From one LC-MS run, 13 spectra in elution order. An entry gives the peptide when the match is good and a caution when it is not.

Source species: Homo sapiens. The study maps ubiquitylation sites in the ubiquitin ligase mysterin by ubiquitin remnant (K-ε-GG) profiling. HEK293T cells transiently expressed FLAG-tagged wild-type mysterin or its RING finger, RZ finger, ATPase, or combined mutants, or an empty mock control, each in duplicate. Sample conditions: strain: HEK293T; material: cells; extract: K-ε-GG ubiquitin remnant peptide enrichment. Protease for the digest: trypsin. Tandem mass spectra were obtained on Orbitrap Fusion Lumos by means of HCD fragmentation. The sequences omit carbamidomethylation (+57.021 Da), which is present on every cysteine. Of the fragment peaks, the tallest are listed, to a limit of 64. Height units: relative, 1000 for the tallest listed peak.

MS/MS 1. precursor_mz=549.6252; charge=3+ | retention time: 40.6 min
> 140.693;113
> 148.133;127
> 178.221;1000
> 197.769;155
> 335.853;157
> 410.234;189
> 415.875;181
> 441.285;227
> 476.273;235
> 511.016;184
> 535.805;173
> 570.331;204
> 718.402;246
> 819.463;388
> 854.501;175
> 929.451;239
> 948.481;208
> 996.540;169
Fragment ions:
476.273 → y4
718.402 → y5
819.463 → y6
410.234 → y6^2
441.285 → b4
570.331 → b5
929.451 → b8
Suggested sequence: KQLAEEETK(+114.04)ITDK
Match probability: 90%
Other possibilities: none close

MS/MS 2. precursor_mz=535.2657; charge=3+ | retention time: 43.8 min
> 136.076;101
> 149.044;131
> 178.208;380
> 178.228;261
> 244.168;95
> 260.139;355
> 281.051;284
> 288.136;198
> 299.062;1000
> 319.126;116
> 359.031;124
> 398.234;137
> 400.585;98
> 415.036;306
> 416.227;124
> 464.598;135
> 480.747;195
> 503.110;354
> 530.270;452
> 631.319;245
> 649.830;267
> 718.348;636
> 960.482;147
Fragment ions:
416.227 → y4
530.270 → y6
631.319 → y7
718.348 → y8
960.482 → y9
480.747 → y9^2
288.136 → b2
649.830 → y12-H2O^2
260.139 → a2
Suggested sequence: TWEQVK(+114.04)STGGPSGR
Match probability: 90%
Other possibilities: none close

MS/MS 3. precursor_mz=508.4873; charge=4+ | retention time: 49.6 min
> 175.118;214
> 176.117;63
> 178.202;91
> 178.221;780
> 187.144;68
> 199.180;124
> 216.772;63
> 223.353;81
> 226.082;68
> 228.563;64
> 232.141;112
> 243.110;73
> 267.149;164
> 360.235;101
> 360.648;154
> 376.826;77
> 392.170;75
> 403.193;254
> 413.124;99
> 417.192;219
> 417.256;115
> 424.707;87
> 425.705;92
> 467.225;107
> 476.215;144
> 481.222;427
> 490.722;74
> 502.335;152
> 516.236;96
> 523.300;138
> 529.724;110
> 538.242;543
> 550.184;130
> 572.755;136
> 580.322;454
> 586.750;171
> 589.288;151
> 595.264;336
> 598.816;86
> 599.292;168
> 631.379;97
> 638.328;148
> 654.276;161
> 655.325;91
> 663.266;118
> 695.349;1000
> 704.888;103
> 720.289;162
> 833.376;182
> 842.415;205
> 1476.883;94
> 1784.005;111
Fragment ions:
175.118 → y1
417.256 → y2
580.322 → y3
695.349 → y4
842.415 → y5
413.124 → b3
550.184 → b4
663.266 → b5
720.289 → b6
360.648 → b6^2
833.376 → b7
417.192 → b7^2
481.222 → b8^2
538.242 → b9^2
595.264 → b10^2
529.724 → b9-NH3^2
586.750 → b10-NH3^2
243.110 → int. QN
Suggested sequence: DCHHLGIQNNFDYK(+114.04)R
Match probability: 99%
Other possibilities: none close

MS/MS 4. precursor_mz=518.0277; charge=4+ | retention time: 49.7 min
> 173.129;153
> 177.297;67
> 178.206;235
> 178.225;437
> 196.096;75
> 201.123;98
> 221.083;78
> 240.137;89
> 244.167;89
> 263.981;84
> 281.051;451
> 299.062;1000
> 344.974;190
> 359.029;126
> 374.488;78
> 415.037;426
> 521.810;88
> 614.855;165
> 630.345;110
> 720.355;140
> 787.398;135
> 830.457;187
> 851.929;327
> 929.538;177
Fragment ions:
244.167 → y2
630.345 → y5
830.457 → y7
929.538 → y8
521.810 → y9^2
Suggested sequence: GGQEK(+114.04)QGEVIVSIEEKPK
Match probability: 90%
Other possibilities: none close

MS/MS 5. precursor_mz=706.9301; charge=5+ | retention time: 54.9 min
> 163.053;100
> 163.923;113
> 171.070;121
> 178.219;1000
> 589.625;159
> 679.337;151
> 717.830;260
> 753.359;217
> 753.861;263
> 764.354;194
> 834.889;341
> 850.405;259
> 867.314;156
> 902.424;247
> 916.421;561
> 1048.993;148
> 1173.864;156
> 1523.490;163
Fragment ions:
764.354 → y7
850.405 → y16^2
753.359 → b11^2
834.889 → b12^2
916.421 → b13^2
1048.993 → b16^2
753.861 → b11^2 iso1
Suggested sequence: RRPHK(+114.04)EEEEEAYYPPAPPPYSETDSQASR
Match probability: 60%
Other possibilities: none close

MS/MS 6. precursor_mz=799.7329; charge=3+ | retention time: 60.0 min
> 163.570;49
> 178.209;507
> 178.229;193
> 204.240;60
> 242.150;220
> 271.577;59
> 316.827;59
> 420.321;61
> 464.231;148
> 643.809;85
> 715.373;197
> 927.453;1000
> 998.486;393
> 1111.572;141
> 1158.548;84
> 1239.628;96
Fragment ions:
715.373 → y7
927.453 → y9
464.231 → y9^2
998.486 → y10
1111.572 → y11
1239.628 → y12
242.150 → b2
1158.548 → b9
643.809 → b10^2
Suggested sequence: IQQESGCK(+114.04)IQIAPDSGGLPER
Match probability: 90%
Other possibilities: none close

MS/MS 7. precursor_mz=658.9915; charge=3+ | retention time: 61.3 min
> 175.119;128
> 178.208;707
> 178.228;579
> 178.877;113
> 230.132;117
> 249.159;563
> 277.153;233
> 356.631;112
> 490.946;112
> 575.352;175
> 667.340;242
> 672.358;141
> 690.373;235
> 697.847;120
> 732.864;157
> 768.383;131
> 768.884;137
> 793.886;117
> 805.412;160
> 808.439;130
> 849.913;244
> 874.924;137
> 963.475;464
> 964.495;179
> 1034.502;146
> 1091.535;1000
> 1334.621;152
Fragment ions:
175.119 → y1
575.352 → y5
690.373 → y6
805.412 → y7
963.475 → y9
1034.502 → y10
1091.535 → y11
667.340 → y12^2
732.864 → y13^2
768.383 → y14^2
849.913 → y15^2
277.153 → b2
672.358 → y6-H2O
249.159 → a2
768.884 → y14^2 iso1
Suggested sequence: LYYAMK(+114.04)GAGTDDSTLVR
Match probability: 99%
Other possibilities: none close

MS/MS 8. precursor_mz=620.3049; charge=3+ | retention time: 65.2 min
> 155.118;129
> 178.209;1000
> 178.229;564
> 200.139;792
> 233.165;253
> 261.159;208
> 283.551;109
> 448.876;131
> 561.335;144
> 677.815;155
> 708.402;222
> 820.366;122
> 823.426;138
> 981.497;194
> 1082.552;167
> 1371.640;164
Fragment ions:
561.335 → y4
708.402 → y5
823.426 → y6
981.497 → y8
1082.552 → y9
1371.640 → y11
200.139 → a2
233.165 → int. IF-CO
261.159 → int. IF
Suggested sequence: NIFIECTGTDFTK(+114.04)AK
Match probability: 85%
Other possibilities: NIFIECTGTDFTKAK(+114.04) (prob. 5%)

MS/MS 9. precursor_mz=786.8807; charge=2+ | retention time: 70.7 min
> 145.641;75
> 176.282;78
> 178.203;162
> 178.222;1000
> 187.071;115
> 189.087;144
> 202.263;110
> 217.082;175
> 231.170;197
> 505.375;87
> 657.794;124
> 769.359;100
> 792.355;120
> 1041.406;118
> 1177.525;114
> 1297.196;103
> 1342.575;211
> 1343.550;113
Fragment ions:
231.170 → y2
217.082 → b2
792.355 → b6
1342.575 → b11
1177.525 → b10-H2O
189.087 → a2
Suggested sequence: SEGEFK(+114.04)QTSSFLV
Match probability: 90%
Other possibilities: none close

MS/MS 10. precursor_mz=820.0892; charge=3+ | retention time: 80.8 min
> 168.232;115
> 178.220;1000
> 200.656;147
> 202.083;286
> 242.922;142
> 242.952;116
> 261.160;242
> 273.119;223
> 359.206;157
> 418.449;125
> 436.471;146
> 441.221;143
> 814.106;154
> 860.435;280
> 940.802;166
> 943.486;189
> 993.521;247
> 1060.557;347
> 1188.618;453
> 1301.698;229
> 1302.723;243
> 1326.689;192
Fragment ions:
261.160 → y2
860.435 → y6
1060.557 → y8
1188.618 → y9
1301.698 → y10
993.521 → y16^2
202.083 → b2
273.119 → b3
Suggested sequence: SNASLTNNQNLIQSLK(+114.04)EDLNK
Match probability: 90%
Other possibilities: none close

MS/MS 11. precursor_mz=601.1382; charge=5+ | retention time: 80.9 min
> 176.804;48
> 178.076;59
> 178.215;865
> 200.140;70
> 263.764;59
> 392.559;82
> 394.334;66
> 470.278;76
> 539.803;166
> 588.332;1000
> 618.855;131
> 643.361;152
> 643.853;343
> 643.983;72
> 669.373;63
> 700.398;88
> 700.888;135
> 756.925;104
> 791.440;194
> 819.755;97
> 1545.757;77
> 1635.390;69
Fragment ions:
539.803 → y9^2
588.332 → y10^2
392.559 → y10^3
470.278 → b3
618.855 → b10^2
700.398 → b11^2
756.925 → b12^2
643.361 → y11-H2O^2
643.853 → y11-NH3^2
791.440 → b13-H2O^2
200.140 → a2
Suggested sequence: NIK(+114.04)ATDLRPIYISVQPPSLHVLEQR
Match probability: 90%
Other possibilities: none close

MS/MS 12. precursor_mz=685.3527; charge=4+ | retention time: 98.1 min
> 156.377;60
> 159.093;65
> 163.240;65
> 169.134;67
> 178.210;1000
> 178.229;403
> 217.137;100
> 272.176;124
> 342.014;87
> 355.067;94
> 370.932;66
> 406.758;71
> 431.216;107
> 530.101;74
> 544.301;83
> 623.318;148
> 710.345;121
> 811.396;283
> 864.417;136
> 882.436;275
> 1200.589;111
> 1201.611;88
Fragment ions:
623.318 → y5
710.345 → y6
811.396 → y7
882.436 → y8
431.216 → b3
544.301 → b4
864.417 → y8-H2O
217.137 → a2
159.093 → immonium W
Suggested sequence: LMWIPDTK(+114.04)GVYPDLLATSGDYLR
Match probability: 90%
Other possibilities: none close

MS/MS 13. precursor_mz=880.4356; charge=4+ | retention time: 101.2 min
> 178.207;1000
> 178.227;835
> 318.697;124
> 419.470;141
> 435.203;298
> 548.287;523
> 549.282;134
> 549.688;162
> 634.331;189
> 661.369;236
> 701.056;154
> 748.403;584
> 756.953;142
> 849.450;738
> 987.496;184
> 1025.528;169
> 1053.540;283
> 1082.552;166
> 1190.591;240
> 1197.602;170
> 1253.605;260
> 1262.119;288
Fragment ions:
435.203 → y3
548.287 → y4
661.369 → y5
748.403 → y6
849.450 → y7
1053.540 → y9
1197.602 → y11
987.496 → b9
1025.528 → b18^2
1262.119 → b25^2
549.282 → b10-H2O^2
1253.605 → b25-NH3^2
Suggested sequence: KLADQCTGLQGFLVFHSFGGGTGSGFTSLLMER
Match probability: 90%
Other possibilities: none close